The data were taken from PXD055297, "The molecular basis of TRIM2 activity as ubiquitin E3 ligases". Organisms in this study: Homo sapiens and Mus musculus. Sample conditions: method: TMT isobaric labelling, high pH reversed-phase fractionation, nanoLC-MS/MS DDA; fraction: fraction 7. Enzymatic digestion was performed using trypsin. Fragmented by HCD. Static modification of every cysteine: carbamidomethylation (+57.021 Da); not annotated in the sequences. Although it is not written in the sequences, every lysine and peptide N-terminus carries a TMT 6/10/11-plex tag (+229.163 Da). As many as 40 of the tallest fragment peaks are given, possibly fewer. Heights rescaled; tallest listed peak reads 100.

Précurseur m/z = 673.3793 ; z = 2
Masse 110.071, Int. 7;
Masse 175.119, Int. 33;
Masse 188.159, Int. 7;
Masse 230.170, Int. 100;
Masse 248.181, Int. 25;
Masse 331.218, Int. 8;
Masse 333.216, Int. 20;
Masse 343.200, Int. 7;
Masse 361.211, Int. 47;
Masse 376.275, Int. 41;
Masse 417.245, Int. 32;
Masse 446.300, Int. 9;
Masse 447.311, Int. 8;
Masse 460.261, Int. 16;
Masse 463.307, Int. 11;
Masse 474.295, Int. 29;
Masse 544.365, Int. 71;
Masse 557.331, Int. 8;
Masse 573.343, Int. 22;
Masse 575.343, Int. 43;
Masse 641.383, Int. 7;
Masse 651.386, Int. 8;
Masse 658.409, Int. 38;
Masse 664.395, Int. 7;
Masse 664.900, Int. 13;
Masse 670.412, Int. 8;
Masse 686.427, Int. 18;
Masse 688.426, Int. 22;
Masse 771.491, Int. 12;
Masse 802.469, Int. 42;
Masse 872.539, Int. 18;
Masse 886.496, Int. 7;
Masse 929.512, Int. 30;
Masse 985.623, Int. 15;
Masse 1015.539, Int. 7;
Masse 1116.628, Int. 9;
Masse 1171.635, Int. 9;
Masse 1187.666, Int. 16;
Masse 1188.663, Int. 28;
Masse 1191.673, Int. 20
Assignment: TELIQDIER (prob. 0.99)
Elemental formula: C55[13C]4H101N14[15N]O20 | Theoretical neutral mass: 1344.7452 Da | Share of listed intensity explained: 32% | Backbone bonds with an ion: 6 of 8 | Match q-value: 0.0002 | Species: Mus musculus | Measured neutral mass: 1344.744 Da
Annotated peaks: {"175.119": "y1", "230.170": "cleaved tag", "331.218": "b1", "417.245": "y3", "460.261": "b2", "573.343": "b3", "686.427": "b4", "886.496": "y7", "929.512": "b6", "1015.539": "y8", "1171.635": "b8"}
Further peaks fit a co-eluting peptide: MLTINPAK, 2+, precursor 673.42. Ions: y1 376.275, y2 447.311, b2 474.295, y3 544.365, b3 575.343, y4 658.409, b4 688.426, y5 771.491, b5 802.469, y6 872.539, y7 985.623